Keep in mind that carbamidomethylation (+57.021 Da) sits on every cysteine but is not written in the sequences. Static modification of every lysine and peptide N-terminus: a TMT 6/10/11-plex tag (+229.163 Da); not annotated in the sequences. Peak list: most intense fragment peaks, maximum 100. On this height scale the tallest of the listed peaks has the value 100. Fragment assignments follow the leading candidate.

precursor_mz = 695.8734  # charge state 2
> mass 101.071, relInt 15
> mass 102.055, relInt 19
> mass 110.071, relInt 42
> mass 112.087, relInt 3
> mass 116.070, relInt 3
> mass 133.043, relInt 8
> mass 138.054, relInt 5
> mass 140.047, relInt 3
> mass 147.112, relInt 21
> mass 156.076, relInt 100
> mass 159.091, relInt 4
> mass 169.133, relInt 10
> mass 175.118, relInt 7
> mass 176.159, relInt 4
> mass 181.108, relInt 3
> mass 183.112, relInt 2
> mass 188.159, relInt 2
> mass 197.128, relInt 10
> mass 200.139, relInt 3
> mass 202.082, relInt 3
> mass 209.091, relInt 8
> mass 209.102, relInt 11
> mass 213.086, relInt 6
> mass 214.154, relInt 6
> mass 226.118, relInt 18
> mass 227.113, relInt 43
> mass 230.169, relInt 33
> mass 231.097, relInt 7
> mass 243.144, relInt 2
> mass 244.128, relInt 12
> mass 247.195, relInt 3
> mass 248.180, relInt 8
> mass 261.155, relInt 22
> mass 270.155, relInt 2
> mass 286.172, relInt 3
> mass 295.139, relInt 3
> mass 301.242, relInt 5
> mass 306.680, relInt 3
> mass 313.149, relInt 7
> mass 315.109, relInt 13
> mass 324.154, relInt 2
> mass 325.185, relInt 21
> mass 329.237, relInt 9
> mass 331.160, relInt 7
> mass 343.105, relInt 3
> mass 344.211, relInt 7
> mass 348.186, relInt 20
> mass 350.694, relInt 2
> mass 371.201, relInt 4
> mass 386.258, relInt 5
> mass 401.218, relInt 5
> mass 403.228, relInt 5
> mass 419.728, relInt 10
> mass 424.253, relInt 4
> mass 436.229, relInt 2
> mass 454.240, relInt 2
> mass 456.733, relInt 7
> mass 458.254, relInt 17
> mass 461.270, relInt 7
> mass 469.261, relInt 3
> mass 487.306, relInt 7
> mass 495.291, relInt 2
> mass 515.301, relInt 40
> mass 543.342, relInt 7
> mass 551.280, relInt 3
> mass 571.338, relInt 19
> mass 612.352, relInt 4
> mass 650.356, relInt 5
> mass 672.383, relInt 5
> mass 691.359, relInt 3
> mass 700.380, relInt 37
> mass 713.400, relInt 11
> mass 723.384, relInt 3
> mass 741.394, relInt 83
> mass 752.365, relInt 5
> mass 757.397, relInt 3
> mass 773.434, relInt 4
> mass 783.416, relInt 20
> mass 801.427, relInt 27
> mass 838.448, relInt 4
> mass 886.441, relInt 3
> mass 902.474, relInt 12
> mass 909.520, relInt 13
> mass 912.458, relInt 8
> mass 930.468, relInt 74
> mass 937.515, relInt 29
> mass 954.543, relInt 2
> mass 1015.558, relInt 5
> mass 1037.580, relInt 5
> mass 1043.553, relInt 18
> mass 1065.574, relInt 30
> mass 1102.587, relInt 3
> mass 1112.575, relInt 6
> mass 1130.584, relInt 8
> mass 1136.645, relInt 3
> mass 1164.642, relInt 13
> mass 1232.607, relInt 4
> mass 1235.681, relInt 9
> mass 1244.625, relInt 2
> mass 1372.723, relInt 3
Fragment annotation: 156.076 is y1, 741.394 is b5, 227.113 is y2, 110.071 is imm. H, 515.301 is b3, 230.169 is intact tag, 1065.574 is b8, 937.515 is b7, 325.185 is internal PVQ, 102.055 is imm. E, 101.071 is imm. Q, 909.520 is a7, 1164.642 is b9, 209.102 is y2-H2O, 713.400 is a5, 329.237 is b1, 1235.681 is b10, 487.306 is a3, 1037.580 is a8, 650.356 is y6, 301.242 is a1, 386.258 is b2, 612.352 is b4, 424.253 is internal PVQV, 838.448 is b6, 1136.645 is a9, 723.384 is b5-H2O, 551.280 is internal PEPVQ, 454.240 is y4, 495.291 is internal PVQVA, 324.154 is internal PEP, 436.229 is y4-H2O
Possible peptides:
1. VGEPEPVQVAH, 90%
Mods: only the fixed ones
Monoisotopic mass: 1389.7455 Da
Matched intensity: 50%
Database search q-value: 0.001
Protein match: Calponin-homology (CH) domain-containing protein (NEMVEDRAFT_v1g240553, A7RTE6)
Species: Nematostella vectensis
Neutral mass: 1389.732 Da
Specificity: one end was not made by the enzyme

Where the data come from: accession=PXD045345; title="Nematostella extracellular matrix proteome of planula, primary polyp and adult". Source species: Nematostella vectensis. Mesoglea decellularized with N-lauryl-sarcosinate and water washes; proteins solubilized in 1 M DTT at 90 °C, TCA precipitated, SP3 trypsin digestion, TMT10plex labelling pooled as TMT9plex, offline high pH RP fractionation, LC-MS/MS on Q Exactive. Conditions of this sample: material: decellularized mesoglea (extracellular matrix). Enzymatic digestion was performed using trypsin. For these measurements the instrument was Q Exactive.